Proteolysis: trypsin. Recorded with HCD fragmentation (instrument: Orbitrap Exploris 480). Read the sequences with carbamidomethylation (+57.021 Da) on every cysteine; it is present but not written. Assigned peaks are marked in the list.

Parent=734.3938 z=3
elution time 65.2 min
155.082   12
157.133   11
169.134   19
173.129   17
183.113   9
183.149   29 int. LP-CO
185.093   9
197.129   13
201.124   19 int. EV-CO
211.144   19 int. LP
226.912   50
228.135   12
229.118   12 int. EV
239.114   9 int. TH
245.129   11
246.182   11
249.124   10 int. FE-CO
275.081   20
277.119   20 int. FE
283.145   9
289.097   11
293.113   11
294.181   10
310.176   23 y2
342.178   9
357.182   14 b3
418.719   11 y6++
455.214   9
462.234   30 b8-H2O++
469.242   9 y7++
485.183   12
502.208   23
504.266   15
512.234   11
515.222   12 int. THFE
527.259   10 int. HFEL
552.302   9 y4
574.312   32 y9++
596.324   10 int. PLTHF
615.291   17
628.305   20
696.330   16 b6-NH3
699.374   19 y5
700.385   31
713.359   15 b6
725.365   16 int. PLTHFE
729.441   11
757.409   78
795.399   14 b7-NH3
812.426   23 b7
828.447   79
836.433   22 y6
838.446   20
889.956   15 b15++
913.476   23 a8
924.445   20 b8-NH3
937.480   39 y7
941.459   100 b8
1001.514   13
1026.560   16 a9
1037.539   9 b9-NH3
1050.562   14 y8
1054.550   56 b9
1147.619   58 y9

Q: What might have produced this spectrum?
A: QEVREAVELPLTHFELYK (0.99)